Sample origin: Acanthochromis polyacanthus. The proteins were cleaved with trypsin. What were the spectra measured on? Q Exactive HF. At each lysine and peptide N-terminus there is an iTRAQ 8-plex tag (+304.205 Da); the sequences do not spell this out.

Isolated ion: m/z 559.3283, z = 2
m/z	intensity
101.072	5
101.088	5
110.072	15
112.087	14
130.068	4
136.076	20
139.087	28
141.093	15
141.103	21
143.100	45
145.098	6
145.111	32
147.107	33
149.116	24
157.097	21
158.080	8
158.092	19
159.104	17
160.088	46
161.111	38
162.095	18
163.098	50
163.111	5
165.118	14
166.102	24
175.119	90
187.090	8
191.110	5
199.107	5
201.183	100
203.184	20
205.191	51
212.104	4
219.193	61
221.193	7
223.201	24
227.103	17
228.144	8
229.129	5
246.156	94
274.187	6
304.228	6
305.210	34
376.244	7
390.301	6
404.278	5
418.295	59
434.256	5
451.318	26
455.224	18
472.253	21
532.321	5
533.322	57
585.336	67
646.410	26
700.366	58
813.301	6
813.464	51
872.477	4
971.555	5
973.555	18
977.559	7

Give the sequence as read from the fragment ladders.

Precursor at m/z 559.3283 and 2+, hence neutral mass 1116.642 Da.

y series, read from the C-terminus, starting from water plus a proton (19.018):
y1 175.119: +156.101 = R
y2 246.156: +71.037 = A
y4 472.253: +226.097 = possibly E + P
y5 585.336: +113.083 = L/I
y6 700.366: +115.030 = D
From the last y ion to the intact peptide (MH+): 417.28 = L/I with the terminal +304.21

Reading from the N-terminal end, the b series starts at a proton (1.007):
b1 418.295: +417.288 = L/I with the terminal +304.21
b2 533.322: +115.027 = D
b3 646.410: +113.088 = L/I

These steps get as far as LDL<226.097>AR, leaving the gaps open. Leu and Ile weigh the same, so both are written L.

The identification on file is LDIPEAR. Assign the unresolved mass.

The gap of 226.097 is PE, calculated 226.095.
The peptide's calculated mass is 1116.645 Da.

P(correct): 0.95
Peak annotations: {"Imm-R-NH3": 112.09, "y1-NH3": 158.09, "y1": 175.12, "y2-H2O": 228.14, "y2-NH3": 229.13, "y2": 246.16, "tag ion": 305.21, "a1": 390.30, "b1": 418.30, "y4-NH3": 455.22, "y4": 472.25, "b2": 533.32, "y5": 585.34, "b3": 646.41, "y6": 700.37}